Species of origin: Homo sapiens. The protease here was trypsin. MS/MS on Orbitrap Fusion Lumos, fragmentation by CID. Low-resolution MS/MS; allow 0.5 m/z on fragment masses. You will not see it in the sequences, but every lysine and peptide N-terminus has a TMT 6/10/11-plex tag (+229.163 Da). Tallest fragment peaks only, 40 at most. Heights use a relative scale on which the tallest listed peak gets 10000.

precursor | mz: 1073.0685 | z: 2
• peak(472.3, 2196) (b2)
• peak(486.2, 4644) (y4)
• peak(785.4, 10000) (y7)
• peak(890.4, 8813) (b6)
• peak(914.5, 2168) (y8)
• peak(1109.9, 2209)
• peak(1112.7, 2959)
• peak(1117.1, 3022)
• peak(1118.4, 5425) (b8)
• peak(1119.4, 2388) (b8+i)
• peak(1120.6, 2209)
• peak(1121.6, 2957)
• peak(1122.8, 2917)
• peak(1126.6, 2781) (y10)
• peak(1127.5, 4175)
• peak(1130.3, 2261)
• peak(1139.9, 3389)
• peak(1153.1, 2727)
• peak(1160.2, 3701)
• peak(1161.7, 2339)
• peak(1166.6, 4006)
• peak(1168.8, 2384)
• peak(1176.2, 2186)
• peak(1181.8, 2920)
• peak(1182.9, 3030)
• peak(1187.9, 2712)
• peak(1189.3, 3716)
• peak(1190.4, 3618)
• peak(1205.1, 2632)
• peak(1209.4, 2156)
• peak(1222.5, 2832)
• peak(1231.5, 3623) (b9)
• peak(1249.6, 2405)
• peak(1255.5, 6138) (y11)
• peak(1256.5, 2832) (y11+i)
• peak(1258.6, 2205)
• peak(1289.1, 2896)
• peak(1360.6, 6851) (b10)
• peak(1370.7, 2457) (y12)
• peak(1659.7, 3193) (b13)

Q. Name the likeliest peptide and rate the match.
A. IEFGVDEVIEPSDTLPR (confidence 0.99)

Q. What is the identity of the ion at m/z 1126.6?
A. Assignment for m/z 1126.6: y10, i.e. the last 10 residues (VIEPSDTLPR), charge 1+.

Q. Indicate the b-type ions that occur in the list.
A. b2, b6, b8, b9, b10 and b13.

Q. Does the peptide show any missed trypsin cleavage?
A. No missed cleavages.